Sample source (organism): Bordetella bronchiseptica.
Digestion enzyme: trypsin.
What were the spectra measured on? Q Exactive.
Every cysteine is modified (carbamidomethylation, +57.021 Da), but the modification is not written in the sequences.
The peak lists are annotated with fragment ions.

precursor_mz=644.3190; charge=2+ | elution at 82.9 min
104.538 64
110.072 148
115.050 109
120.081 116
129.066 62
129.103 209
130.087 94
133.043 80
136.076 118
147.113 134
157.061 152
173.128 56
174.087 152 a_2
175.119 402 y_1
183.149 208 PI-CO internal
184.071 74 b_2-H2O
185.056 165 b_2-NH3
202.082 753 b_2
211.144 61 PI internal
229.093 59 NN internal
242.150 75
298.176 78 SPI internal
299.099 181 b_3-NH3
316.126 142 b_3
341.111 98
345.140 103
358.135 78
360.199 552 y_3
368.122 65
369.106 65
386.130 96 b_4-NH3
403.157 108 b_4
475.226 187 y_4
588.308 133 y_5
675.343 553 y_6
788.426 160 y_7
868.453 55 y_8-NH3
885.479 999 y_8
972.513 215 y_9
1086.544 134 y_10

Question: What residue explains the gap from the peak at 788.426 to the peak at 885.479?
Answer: The gap is 97.053, which matches proline (P), residue mass 97.053.

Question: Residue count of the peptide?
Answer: Number of residues: 12.

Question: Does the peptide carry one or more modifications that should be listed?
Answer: No modification to report.

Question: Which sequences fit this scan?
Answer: SNNSPISIDGQR (confidence 0.99)